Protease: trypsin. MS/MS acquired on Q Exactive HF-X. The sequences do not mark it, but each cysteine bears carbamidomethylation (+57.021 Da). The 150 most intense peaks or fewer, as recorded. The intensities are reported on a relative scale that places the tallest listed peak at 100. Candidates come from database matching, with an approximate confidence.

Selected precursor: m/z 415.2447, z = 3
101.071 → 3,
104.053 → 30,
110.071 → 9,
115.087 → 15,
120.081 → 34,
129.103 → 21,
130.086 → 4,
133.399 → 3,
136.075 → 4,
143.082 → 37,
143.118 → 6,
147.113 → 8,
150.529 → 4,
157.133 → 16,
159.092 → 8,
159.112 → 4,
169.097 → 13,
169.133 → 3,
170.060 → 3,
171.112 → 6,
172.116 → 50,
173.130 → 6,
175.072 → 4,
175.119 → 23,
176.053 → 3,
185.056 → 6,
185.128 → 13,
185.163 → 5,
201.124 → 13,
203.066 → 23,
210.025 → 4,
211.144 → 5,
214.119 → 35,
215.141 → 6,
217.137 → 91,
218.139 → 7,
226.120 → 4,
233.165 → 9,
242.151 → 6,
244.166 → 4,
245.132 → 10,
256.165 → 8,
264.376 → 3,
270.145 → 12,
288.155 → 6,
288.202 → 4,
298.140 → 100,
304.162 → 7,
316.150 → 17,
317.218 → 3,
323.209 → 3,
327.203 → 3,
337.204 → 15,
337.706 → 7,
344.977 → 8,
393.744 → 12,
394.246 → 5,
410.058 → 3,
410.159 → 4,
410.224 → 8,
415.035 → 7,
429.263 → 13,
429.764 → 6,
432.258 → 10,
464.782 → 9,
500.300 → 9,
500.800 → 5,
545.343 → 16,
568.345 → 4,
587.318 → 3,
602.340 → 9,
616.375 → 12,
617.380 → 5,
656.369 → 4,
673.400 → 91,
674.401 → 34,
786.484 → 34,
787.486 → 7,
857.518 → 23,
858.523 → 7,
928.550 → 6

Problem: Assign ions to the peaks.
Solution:
- y6, 673.400
- a2, 217.137
- internal-AA, 143.082
- internal-AAA, 214.119
- y7, 786.484
- y6 13C, 674.401
- immonium M, 104.053
- y1, 175.119
- y8, 857.518
- internal-IA-CO, 157.133
- y4, 545.343
- internal-AA-CO, 115.087
- y6++, 337.204
- y8++, 429.263
- internal-IA, 185.128
- y5, 616.375
- y7++, 393.744
- b2, 245.132
- y3, 432.258
- y9++, 464.782
- y10++, 500.300
- internal-IAA, 256.165
- y2, 304.162
- y7 13C, 787.486
- y8 13C, 858.523
- a2 13C, 218.139
- y6++ 13C, 337.706
- internal-LG-CO, 143.118
- y9, 928.550
- y8++ 13C, 429.764
- internal-LG, 171.112
- internal-ALG, 242.151
- y5 13C, 617.380
- y10++ 13C, 500.800
- y7++ 13C, 394.246
- y6-NH3, 656.369
- internal-IAAA, 327.203

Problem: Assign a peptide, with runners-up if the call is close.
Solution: MIAAALGALKER - high

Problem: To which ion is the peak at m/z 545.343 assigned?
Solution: m/z 545.343 is identified as y4, representing the last 4 residues (LKER), charge 1+.

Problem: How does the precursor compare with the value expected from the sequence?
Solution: We calculate m/z 415.2446, so the error is +0.4 ppm.

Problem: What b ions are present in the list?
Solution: b2.